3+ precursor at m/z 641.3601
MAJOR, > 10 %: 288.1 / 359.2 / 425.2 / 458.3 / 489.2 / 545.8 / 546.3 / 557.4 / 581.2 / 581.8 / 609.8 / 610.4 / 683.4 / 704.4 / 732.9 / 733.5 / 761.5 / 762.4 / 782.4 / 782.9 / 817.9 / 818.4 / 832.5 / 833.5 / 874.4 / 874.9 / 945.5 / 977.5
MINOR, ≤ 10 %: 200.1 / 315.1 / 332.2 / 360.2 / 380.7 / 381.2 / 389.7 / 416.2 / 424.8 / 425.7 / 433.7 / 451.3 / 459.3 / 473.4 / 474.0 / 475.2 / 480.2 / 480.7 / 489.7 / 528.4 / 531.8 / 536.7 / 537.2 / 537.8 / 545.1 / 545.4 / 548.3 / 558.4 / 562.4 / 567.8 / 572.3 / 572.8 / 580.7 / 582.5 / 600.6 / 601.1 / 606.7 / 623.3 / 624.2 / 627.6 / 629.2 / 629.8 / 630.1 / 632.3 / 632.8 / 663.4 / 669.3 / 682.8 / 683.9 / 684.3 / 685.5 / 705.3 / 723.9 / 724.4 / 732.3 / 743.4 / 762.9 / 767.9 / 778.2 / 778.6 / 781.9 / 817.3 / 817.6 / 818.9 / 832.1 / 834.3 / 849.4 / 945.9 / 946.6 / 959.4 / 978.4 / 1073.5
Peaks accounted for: y2 288.1, y3 359.2, y4 458.3, y5 557.4, y6 704.4, y7 761.5, y8 832.5, y9 945.5, b3 562.4, b4 663.4, b6 849.4, b6^2 425.2, b7 977.5, b8^2 545.8, b9^2 581.2, b10^2 609.8, b11^2 683.4, b12^2 732.9, b13^2 782.4, b14^2 817.9, b15^2 874.4, y3 13C 360.2, y4 13C 459.3, y5 13C 558.4, y6 13C 705.3, y7 13C 762.4, y8 13C 833.5, b7 13C 978.4
Interpretation: (tmtpro)-GEATDAQIAGFVVALR (confidence 0.99)
Mods: a TMTpro tag on the N-terminus
Formula: C79[13C]7H141N21[15N]2O26
Backbone bonds with an ion: 12 of 15
Source protein: Anthranilate phosphoribosyltransferase (trpD, A0A291Q5S6)
Residues: 45-60
Measured neutral mass: 1921.058 Da

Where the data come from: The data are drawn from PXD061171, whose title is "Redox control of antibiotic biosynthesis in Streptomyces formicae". The material is from Streptomyces formicae. Conditions of this sample: material: whole-cell biomass; medium: SFM agar; time: 5 days growth. Digestion was done with trypsin. Note that the data were acquired on Orbitrap Eclipse with CID fragmentation. MS2 resolution: low (0.5 m/z tolerance).